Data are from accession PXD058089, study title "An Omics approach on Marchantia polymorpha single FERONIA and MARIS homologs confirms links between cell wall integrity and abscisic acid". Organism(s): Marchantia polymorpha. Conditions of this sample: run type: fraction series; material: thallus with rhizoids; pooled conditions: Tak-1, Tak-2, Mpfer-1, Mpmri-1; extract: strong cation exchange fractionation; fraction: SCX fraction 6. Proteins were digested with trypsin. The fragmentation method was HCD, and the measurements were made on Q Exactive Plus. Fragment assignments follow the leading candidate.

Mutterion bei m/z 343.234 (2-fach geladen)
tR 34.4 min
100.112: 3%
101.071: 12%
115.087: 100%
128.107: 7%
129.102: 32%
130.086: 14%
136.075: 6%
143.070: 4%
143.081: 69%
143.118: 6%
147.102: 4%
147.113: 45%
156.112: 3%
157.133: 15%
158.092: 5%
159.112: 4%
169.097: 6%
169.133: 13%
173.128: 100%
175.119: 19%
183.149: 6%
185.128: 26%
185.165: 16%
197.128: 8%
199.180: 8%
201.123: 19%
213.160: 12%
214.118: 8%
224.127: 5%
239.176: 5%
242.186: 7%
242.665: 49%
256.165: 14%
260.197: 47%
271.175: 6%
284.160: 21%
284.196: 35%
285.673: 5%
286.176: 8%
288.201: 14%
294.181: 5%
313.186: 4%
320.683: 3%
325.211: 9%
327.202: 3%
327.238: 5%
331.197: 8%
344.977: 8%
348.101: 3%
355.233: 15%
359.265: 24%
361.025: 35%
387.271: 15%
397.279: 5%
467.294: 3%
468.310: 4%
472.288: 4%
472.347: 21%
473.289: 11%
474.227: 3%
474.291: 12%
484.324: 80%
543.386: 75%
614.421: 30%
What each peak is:
m/z 147.11: y1 +K
m/z 260.20: y2 +L
m/z 359.27: y3 +V
m/z 472.35: y4 +L
m/z 543.39: y5 +A
m/z 614.42: y6 +A
m/z 143.08: b2 +AA
m/z 214.12: b3 +A
m/z 327.20: b4 +L
m/z 129.10: y1-H2O
m/z 130.09: y1-NH3
m/z 242.19: y2-H2O
m/z 115.09: a2
m/z 256.17: internal-AAL
m/z 284.20: internal-ALV
m/z 355.23: internal-AALV
m/z 397.28: internal-ALVL
Candidates, best first:
- AAALVLK [tentative]
- AAALVIK [tentative]
I/L variants: identical fragment masses.